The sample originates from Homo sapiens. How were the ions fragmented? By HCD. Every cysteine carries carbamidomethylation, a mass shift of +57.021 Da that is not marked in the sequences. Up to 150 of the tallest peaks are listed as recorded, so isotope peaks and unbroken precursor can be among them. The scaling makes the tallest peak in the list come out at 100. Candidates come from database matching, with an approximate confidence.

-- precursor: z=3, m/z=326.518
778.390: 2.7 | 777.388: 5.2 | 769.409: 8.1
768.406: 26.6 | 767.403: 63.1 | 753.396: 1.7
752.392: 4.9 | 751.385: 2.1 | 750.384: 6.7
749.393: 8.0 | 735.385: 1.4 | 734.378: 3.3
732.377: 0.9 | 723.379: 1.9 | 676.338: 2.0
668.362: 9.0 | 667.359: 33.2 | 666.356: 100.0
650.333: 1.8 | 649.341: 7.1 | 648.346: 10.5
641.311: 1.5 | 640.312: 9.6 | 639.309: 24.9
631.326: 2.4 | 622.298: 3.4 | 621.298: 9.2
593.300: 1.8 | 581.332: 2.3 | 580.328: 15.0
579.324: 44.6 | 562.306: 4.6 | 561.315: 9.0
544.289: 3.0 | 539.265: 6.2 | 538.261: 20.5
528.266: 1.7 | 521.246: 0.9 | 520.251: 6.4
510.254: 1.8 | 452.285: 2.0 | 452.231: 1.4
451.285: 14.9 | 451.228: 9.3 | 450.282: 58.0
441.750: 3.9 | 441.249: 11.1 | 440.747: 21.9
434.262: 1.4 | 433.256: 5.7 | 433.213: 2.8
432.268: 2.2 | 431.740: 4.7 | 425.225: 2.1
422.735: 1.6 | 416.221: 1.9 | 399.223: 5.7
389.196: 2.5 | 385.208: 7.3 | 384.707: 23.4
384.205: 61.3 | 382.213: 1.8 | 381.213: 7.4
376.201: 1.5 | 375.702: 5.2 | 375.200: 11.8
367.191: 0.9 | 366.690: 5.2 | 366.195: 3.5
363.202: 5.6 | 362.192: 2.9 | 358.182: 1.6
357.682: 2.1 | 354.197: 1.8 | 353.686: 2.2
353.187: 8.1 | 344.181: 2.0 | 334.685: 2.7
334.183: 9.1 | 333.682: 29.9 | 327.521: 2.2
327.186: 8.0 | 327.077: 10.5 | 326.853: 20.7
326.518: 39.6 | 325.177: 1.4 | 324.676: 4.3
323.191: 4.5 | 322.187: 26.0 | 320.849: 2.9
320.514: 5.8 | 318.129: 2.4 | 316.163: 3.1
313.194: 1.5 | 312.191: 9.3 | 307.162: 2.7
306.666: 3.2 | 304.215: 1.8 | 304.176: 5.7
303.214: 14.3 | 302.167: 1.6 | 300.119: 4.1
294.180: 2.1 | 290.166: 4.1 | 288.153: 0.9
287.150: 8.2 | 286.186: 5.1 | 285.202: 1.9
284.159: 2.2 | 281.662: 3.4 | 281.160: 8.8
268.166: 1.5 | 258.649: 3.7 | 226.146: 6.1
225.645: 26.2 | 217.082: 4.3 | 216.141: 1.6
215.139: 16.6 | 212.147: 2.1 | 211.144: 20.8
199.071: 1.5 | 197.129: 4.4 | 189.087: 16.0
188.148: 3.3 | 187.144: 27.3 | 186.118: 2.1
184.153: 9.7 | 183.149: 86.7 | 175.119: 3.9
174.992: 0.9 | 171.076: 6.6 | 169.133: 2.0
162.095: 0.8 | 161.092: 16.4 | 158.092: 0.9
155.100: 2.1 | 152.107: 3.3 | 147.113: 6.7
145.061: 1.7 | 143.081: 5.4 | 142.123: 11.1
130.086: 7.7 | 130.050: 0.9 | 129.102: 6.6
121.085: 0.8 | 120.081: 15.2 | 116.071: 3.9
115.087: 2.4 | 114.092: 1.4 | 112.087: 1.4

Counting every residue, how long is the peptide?
It has 8 residues.

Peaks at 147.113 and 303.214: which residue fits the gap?
Subtraction gives 156.101, which matches the residue mass of arginine (R) (156.101).

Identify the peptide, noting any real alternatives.
PITSEFRK, 99%

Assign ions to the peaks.
666.356 y5+, 183.149 a2+, 767.403 y6+, 384.205 y6++, 450.282 y3+, 579.324 y4+, 326.518 prec+++, 667.359 y5+ 13C, 333.682 y5++, 187.144 IT-CO internal, 768.406 y6+ 13C, 225.645 y3++, 384.707 y6++ 13C, 440.747 y7++, 211.144 b2+, 326.853 prec+++ 13C, 215.139 IT internal, 161.092 TS-CO internal, 189.087 TS internal, 120.081 imm(F), 580.328 y4+ 13C, 451.285 y3+ 13C, 303.214 y2+, 375.200 y6-H2O++, 441.249 y7++ 13C, 648.346 y5-H2O+, 184.153 a2+ 13C, 312.191 b3+, 334.183 y5++ 13C, 561.315 y4-H2O+, 668.362 y5+ 13C2, 281.160 y4-H2O++, 769.409 y6+ 13C2, 749.393 y6-H2O+, 327.186 prec+++ 13C2, 130.086 y1-NH3+, 381.213 b4-H2O+, 385.208 y6++ 13C2, 147.113 y1+, 750.384 y6-NH3+, 129.102 y1-H2O+, 171.076 TS-H2O internal, 520.251 SEFR internal, 226.146 y3++ 13C, 320.514 prec-H2O+++, 399.223 b4+, 304.176 FR internal, 433.256 y3-NH3+, 375.702 y6-H2O++ 13C, 286.186 y2-NH3+, 431.740 y7-H2O++, 197.129 IT-H2O internal, 324.676 y5-H2O++, 217.082 SE internal, 290.166 y4++, 300.119 TSE-H2O internal, 441.750 y7++ 13C2, 281.662 y4-H2O++ 13C, 188.148 IT-CO internal 13C, 320.849 prec-H2O+++ 13C, 334.685 y5++ 13C2, 318.129 TSE internal, 581.332 y4+ 13C2, 432.268 y3-H2O+, 327.521 prec+++ 13C3, 212.147 b2+ 13C, 294.180 b3-H2O+, 751.385 y6-NH3+ 13C, 452.285 y3+ 13C2, 285.202 y2-H2O+, 416.221 b7++, 304.215 y2+ 13C, 382.213 b4-H2O+ 13C, 510.254 b5-H2O+, 528.266 b5+, 216.141 IT internal 13C, 313.194 b3+ 13C, 376.201 y6-H2O++ 13C2, 199.071 SE-H2O internal, 325.177 y5-H2O++ 13C, 434.262 y3-NH3+ 13C, 112.087 imm(R-NH3), 121.085 imm(F) 13C, 162.095 TS-CO internal 13C